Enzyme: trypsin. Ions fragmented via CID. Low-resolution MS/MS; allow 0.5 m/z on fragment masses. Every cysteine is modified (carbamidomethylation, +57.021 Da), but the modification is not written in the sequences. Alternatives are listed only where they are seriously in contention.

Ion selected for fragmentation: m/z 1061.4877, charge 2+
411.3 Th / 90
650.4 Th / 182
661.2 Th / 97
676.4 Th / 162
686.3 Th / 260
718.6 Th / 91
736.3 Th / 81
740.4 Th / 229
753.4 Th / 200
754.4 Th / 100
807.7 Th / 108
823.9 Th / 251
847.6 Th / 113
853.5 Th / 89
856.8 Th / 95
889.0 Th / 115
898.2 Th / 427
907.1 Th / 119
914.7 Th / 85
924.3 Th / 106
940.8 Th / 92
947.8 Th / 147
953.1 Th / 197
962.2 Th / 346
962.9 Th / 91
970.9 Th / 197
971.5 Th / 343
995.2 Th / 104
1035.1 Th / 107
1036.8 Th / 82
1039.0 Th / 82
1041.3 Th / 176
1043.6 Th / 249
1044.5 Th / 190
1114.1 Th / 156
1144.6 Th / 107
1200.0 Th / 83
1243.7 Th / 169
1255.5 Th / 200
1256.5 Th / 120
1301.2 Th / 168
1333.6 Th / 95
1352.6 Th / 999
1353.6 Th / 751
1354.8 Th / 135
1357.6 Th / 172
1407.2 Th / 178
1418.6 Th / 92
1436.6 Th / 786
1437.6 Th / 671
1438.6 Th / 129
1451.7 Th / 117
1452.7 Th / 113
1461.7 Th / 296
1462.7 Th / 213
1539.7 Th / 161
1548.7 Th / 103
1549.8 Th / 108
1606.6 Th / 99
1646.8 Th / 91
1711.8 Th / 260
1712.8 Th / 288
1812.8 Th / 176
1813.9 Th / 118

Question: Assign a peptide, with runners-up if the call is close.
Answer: DLVSTGIPYHSYQSYTQY (high)

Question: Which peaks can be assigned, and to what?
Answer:
  411.3 y3
  661.2 y5
  686.3 b7
  898.2 y15^2
  907.1 b16^2
  1333.6 b12
  1436.6 y11
  1437.6 y11 isotope
  1461.7 b13
  1462.7 b13 isotope
  1548.7 b14
  1549.8 y12
  1606.6 y13
  1711.8 b15
  1712.8 b15 isotope
  1812.8 b16
  1813.9 b16 isotope

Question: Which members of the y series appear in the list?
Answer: y3, y5, y11, y12, y13 and y15.

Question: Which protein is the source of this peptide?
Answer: Sema domain-containing protein (A0A8W8LTF4), residues 1274 to 1291; number of other genes with the same peptide: 1.